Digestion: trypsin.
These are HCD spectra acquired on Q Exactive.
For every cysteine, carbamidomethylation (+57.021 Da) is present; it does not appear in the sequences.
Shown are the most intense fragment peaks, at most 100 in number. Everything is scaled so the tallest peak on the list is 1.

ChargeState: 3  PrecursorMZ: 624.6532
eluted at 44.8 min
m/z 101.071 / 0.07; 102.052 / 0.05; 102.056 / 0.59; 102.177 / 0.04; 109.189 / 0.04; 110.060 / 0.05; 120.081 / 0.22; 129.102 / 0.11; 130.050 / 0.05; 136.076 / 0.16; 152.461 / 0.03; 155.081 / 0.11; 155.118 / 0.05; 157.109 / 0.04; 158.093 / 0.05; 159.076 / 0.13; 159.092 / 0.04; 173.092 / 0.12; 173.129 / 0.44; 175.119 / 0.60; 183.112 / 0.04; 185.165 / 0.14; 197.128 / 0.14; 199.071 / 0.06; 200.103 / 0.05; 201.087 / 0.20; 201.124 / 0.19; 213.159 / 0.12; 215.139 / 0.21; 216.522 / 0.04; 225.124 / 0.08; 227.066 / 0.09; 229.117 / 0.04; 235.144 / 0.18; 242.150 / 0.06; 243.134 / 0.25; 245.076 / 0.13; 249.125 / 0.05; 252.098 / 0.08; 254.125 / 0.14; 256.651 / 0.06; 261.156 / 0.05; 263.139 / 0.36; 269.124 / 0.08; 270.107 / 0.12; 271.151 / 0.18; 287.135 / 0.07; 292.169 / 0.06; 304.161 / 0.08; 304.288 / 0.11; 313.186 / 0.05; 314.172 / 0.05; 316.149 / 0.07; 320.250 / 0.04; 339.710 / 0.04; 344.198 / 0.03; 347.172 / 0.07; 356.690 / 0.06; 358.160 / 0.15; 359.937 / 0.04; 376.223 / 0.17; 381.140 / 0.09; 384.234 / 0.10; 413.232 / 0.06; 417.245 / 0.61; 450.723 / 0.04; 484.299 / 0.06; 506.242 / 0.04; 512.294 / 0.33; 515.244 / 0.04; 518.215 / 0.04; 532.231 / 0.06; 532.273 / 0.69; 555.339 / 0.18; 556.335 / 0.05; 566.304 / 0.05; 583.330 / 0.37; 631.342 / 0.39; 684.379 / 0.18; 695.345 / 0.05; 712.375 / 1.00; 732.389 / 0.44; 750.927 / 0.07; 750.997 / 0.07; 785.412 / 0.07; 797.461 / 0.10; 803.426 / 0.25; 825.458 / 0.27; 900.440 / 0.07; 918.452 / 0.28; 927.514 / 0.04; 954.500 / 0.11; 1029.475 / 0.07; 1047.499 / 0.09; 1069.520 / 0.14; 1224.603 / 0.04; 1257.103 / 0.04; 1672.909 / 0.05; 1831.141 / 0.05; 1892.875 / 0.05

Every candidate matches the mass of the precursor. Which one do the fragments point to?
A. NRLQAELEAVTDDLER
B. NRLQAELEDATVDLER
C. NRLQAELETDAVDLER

B (NRLQAELEDATVDLER). For the b and y ions, the match counts are 17 for A, 21 for B and 18 for C.

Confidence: almost certain, 99%
Ion assignments:
175.119	y1
304.161	y2
417.245	y3
532.273	y4
631.342	y5
732.389	y6
803.426	y7
918.452	y8
1047.499	y9
271.151	b2
384.234	b3
512.294	b4
256.651	b4++
583.330	b5
292.169	b5++
712.375	b6
356.690	b6++
825.458	b7
413.232	b7++
954.500	b8
1069.520	b9
157.109	y1-H2O
158.093	y1-NH3
287.135	y2-NH3
515.244	y4-NH3
785.412	y7-H2O
900.440	y8-H2O
450.723	y8-H2O++
1029.475	y9-H2O
254.125	b2-NH3
566.304	b5-NH3
695.345	b6-NH3
484.299	a4
555.339	a5
684.379	a6
797.461	a7
155.081	AT-H2O internal
173.092	AT internal
173.129	TV-CO internal
183.112	TV-H2O internal
200.103	QA internal
201.087	AE internal
201.124	TV internal
215.139	EL-CO internal
225.124	EL-H2O internal
227.066	ED-H2O internal
229.117	DL internal
242.150	LQ internal
243.134	EL internal
245.076	ED internal
313.186	LQA internal
314.172	AEL internal
316.149	TVD internal
358.160	LED internal
101.071	imm(Q)
102.056	imm(E)